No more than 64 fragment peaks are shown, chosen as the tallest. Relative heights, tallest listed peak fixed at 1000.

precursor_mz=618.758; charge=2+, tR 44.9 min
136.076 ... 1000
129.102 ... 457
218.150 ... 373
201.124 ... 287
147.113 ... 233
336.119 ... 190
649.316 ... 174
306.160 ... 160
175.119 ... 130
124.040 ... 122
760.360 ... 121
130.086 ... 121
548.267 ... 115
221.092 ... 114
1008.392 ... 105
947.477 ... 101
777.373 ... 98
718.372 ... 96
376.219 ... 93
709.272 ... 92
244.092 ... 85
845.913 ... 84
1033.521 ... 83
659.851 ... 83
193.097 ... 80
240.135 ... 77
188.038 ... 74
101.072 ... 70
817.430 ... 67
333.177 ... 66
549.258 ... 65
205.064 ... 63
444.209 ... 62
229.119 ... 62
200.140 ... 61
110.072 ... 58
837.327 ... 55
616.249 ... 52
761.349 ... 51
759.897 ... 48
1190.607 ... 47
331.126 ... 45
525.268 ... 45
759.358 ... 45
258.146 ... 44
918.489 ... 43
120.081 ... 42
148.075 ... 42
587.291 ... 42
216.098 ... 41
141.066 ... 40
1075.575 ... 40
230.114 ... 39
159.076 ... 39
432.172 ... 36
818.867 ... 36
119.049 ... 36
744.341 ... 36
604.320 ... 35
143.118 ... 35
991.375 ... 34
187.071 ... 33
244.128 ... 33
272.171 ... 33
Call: DLGNQC[+57.0215]QDMR
Confidence: 0.90
Theoretical neutral mass: 1235.5023 Da | Intensity explained: 16% | Backbone bonds with an ion: 5 of 9 | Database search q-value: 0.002 | Protein match: Protein sleepless (DPMN_041117, A0A9D4HVP9) | Location: 83-92 | Observed mass: 1235.501 Da
Marked peaks: a2 = 201.124, y2 = 306.160, y1 = 175.119, y8 = 1008.392, y5 = 709.272, imm Q = 101.072, b2 = 229.119, y6 = 837.327, a3 = 258.146, y8-NH3 = 991.375
Likely interfering peptide: GM[+15.9949]DTVNDITQK, charge 2, m/z 619.29; its peaks: y1 = 147.113, b2 = 205.064, y3 = 376.219, y6 = 718.372, y8 = 918.489, y9 = 1033.521

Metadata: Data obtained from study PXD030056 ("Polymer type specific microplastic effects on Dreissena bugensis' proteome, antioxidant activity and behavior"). Sample origin: Dreissena rostriformis bugensis. Recorded for this sample: material: digestive gland. The proteins had been digested by trypsin. Spectra from Q Exactive HF-X.